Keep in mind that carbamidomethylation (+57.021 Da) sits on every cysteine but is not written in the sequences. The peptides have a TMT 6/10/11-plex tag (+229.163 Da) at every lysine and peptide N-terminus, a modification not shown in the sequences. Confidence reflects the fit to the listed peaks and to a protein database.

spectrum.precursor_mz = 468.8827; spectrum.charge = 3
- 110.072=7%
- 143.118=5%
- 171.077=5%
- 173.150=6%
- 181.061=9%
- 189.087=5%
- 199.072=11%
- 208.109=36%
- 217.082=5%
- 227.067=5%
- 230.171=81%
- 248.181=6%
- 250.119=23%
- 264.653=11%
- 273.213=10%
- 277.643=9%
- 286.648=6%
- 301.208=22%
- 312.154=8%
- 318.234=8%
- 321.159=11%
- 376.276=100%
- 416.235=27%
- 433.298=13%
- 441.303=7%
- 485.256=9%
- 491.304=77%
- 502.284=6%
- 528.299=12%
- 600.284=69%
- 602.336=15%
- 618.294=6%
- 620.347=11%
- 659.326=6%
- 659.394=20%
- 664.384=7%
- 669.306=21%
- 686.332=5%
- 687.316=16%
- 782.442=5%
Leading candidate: ADS[Phospho]DSEDK
How sure: 55%
Next best: ADSDS[Phospho]EDK (45%)
The site of the modification is ambiguous.
Protein: Chromobox protein homolog 1 (Cbx1, P83917); Protein positions: 87-94; Neutral mass: 1403.626 Da
Fragment annotation (top candidate): 189.09 -> int. SE-CO; 199.07 -> int. SE-H2O; 217.08 -> int. SE; 230.17 -> intact tag; 273.21 -> a1; 301.21 -> b1; 376.28 -> y1; 416.24 -> b2; 485.26 -> b3-H3PO4; 491.30 -> y2; 600.28 -> b4-H3PO4; 602.34 -> y3-H2O; 620.35 -> y3; 687.32 -> b5-H3PO4

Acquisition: The sample comes from Mus musculus.